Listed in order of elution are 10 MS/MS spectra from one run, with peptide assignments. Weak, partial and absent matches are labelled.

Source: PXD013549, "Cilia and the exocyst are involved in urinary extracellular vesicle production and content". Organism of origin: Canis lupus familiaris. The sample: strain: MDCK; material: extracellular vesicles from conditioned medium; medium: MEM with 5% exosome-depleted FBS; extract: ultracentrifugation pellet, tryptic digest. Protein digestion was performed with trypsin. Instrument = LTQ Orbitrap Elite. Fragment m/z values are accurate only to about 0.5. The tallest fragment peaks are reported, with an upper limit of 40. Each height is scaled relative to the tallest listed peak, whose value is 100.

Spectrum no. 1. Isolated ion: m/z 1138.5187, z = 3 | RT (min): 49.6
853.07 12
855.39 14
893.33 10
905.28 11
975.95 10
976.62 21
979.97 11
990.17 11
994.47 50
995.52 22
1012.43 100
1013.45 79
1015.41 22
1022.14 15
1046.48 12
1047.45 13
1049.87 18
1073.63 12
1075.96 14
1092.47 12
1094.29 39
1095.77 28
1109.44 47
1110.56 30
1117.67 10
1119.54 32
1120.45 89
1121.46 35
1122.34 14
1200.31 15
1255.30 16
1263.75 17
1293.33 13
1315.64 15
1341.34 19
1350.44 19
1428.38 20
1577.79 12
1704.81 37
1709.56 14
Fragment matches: [(853.07, "y16^2"), (855.39, "b18^2"), (905.28, "y8"), (976.62, "y9"), (1015.41, "b11"), (1049.87, "y19^2"), (1075.96, "b22^2"), (1117.67, "b23-H2O^2"), (1200.31, "y23^2 or b14"), (1255.30, "b26^2"), (1263.75, "y12"), (1293.33, "y25^2"), (1315.64, "b15"), (1341.34, "b28^2 or y27-H2O^2"), (1350.44, "y27^2"), (1428.38, "y29^2"), (1577.79, "b32^2"), (1704.81, "y16"), (1709.56, "b18")]
Top candidate: KDEGEGVGGADGAGDHQEPSQETGEATAKESELK
Estimated probability: 0.90
Next best: -
Explained intensity: 32%
Bonds covered: 10 of 33
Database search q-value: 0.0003

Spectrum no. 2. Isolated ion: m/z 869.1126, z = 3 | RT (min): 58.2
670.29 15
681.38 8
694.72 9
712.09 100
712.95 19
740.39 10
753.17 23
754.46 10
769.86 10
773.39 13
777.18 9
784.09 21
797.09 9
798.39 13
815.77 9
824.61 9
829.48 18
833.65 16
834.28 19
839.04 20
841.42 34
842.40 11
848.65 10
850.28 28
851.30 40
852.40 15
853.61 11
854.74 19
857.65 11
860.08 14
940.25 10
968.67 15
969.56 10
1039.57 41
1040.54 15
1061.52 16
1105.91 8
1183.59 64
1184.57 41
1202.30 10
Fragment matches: [(670.29, "b8"), (712.09, "y14^2"), (784.09, "b19^2"), (798.39, "b10"), (829.48, "y8"), (833.65, "y17^2"), (841.42, "a11"), (940.25, "y20^2"), (968.67, "y21^2"), (1039.57, "y10"), (1040.54, "y10 isotope"), (1061.52, "y23^2"), (1183.59, "b15"), (1184.57, "b15 isotope")]
Top candidate: GGGGVRGEGAAAAGDGLGRPLGPTPSQSR
Estimated probability: 0.90
Next best: -
Explained intensity: 54%
Bonds covered: 8 of 28
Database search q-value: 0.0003

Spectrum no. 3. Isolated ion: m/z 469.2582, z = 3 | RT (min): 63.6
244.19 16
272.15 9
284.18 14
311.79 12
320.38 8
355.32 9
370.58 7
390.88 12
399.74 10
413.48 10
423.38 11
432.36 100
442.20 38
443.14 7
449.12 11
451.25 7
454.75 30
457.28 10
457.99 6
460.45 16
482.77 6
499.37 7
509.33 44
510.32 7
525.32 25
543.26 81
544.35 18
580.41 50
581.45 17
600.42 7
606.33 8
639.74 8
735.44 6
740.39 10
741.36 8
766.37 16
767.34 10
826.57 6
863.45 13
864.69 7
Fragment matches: [(272.15, "b5^2"), (311.79, "b6-H2O^2"), (355.32, "y9^3"), (423.38, "y7-H2O^2"), (432.36, "y7^2"), (442.20, "b4"), (443.14, "b4 isotope"), (449.12, "b8^2"), (482.77, "y8^2"), (509.33, "y4"), (510.32, "y4 isotope"), (525.32, "b5-H2O"), (543.26, "b5"), (544.35, "b5 isotope"), (580.41, "y5"), (581.45, "y5 isotope"), (766.37, "y6"), (863.45, "y7")]
Top candidate: REGVTPWASFKK
Estimated probability: 0.90
Next best: -
Explained intensity: 68%
Bonds covered: 6 of 11
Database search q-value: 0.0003

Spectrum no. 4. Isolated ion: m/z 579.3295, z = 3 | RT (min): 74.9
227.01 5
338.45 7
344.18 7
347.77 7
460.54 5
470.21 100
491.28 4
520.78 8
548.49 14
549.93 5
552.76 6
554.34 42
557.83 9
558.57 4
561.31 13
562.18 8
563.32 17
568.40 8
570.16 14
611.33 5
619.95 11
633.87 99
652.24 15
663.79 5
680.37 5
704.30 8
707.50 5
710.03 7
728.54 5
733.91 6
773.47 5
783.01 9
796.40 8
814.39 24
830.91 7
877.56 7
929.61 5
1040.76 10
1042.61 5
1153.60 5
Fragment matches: [(470.21, "b4"), (520.78, "y9^2"), (549.93, "b10-H2O^2"), (568.40, "y10-H2O^2"), (633.87, "y11^2"), (733.91, "y13^2"), (1153.60, "y10")]
Top candidate: LRSLLLADSFLC[Carbamidomethyl]SLK
Estimated probability: 0.70
Next best: anything else (confidence 0.30)

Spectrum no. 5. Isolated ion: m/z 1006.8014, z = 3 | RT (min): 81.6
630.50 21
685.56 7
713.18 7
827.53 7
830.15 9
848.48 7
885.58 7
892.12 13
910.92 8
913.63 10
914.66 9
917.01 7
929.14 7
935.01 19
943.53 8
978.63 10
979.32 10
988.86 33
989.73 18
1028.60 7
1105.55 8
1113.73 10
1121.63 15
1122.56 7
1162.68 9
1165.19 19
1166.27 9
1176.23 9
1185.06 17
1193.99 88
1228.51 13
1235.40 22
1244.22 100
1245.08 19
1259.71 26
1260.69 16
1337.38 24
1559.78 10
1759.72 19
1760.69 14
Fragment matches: [(630.50, "y11^2"), (830.15, "y24^3"), (848.48, "y7"), (892.12, "y26^3"), (910.92, "y17^2"), (935.01, "y27^3"), (979.32, "y18^2"), (1105.55, "y9"), (1121.63, "y21^2"), (1162.68, "y10"), (1165.19, "y22^2"), (1193.99, "b24^2 or y23^2"), (1244.22, "y24^2"), (1259.71, "y11"), (1260.69, "y11 isotope"), (1337.38, "y26^2"), (1559.78, "b16"), (1759.72, "b18"), (1760.69, "b18 isotope")]
Top candidate: SEESVTGSGVEHSASDAEPGKEESWVSIK
Estimated probability: 0.90
Next best: -
Explained intensity: 64%
Bonds covered: 12 of 28
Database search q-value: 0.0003

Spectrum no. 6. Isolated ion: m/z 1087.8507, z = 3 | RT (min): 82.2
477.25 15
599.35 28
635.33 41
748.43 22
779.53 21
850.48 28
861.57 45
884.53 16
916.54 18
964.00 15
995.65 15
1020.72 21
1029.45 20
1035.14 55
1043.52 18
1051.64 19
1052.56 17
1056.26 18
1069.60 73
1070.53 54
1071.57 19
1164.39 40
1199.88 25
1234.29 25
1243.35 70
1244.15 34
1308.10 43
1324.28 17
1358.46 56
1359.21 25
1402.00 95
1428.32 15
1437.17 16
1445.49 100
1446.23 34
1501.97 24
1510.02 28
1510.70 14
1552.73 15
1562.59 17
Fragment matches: [(599.35, "y5"), (861.57, "b17^2"), (1020.72, "y18^2"), (1035.14, "y29^3"), (1164.39, "y21^2"), (1199.88, "y22^2"), (1234.29, "y23-H2O^2"), (1243.35, "y23^2"), (1308.10, "y24^2"), (1358.46, "y25^2"), (1402.00, "y26^2"), (1445.49, "y27^2 or b28^2"), (1501.97, "y28^2"), (1510.02, "b29^2"), (1552.73, "y29^2")]
Top candidate: SATLSSTESAASELQEEAKGNGEEQKPEEPK
Estimated probability: 0.90
Next best: -
Explained intensity: 53%
Bonds covered: 12 of 30
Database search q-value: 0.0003

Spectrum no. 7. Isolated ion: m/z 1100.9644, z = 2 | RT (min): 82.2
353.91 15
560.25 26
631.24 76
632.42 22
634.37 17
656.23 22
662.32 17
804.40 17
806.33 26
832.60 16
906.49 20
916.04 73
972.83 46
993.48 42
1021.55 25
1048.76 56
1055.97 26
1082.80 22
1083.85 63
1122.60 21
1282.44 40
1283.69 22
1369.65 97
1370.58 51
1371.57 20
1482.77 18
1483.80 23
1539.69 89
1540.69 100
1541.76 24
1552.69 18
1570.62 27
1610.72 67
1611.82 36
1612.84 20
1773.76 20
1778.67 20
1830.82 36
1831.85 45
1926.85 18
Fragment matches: [(560.25, "y4"), (631.24, "y5"), (632.42, "y5 isotope"), (634.37, "a6"), (662.32, "b6"), (804.40, "a8"), (806.33, "y14^2"), (832.60, "b8"), (906.49, "y7"), (916.04, "y16^2"), (972.83, "y17^2"), (993.48, "y8"), (1122.60, "y9"), (1282.44, "y10"), (1369.65, "y11"), (1370.58, "y11 isotope"), (1482.77, "y12"), (1539.69, "y13"), (1540.69, "y13 isotope"), (1552.69, "b14-H2O"), (1570.62, "b14"), (1610.72, "y14"), (1611.82, "y14 isotope"), (1773.76, "y15"), (1778.67, "b16"), (1830.82, "y16"), (1831.85, "y16 isotope"), (1926.85, "y17-NH3")]
Top candidate: C[Carbamidomethyl]PIGYAGLSC[Carbamidomethyl]ESC[Carbamidomethyl]DAHFTR
Estimated probability: 0.99
Next best: -
Explained intensity: 77%
Bonds covered: 14 of 18
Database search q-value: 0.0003

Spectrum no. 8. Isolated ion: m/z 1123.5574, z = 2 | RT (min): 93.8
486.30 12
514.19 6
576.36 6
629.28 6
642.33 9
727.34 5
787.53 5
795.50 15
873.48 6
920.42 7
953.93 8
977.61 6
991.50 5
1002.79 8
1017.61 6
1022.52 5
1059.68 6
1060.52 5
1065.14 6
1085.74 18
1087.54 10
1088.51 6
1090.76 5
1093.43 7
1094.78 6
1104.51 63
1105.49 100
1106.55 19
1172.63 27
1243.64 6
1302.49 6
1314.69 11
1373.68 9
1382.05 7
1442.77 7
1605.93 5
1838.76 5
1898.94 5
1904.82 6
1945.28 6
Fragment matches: [(486.30, "y5-NH3"), (787.53, "b7-NH3"), (873.48, "y9"), (1085.74, "y11"), (1172.63, "y12"), (1243.64, "y13"), (1314.69, "y14"), (1373.68, "b13"), (1442.77, "y15"), (1605.93, "y16")]
Top candidate: IDGQLNYQAASPDEGALVSAAR
Estimated probability: 0.90
Next best: -
Explained intensity: 23%
Bonds covered: 7 of 21
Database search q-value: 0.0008

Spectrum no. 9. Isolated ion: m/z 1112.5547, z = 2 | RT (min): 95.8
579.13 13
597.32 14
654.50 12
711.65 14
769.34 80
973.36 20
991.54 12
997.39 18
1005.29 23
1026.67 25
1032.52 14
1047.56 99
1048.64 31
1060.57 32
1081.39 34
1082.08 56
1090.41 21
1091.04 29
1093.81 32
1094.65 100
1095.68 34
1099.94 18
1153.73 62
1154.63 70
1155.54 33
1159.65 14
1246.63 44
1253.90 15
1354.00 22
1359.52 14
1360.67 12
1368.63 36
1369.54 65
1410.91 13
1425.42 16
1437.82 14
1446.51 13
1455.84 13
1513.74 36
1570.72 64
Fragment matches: [(597.32, "y5-H2O"), (654.50, "b7"), (769.34, "y7"), (973.36, "y9"), (991.54, "y20^2"), (1047.56, "b12-H2O"), (1048.64, "b12-H2O isotope"), (1060.57, "y10"), (1159.65, "y11"), (1246.63, "y12"), (1359.52, "y13"), (1360.67, "y13 isotope"), (1437.82, "b16-H2O"), (1455.84, "b16"), (1513.74, "y15"), (1570.72, "y16")]
Top candidate: GGQIGLQGPGLSVSGFPGHSESR
Estimated probability: 0.90
Next best: -
Explained intensity: 40%
Bonds covered: 9 of 22
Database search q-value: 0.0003

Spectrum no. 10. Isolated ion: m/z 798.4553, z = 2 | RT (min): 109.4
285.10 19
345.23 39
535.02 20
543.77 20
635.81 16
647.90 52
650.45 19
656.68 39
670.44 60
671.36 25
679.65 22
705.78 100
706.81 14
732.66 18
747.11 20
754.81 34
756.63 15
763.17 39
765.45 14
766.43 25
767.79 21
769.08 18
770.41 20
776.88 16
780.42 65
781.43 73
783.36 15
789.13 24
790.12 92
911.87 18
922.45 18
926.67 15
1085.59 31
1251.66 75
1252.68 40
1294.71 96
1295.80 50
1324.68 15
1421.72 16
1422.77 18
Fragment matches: [(285.10, "b3"), (345.23, "y3"), (656.68, "y11^2"), (670.44, "y6"), (671.36, "y6 isotope"), (732.66, "y13-H2O^2"), (770.41, "b7"), (922.45, "y8-NH3"), (1251.66, "b11"), (1252.68, "b11 isotope"), (1294.71, "y11-NH3"), (1295.80, "y11-NH3 isotope"), (1421.72, "b13")]
Top candidate: NGIPFQLRPVELGR
Estimated probability: 0.90
Next best: -
Explained intensity: 38%
Bonds covered: 5 of 13
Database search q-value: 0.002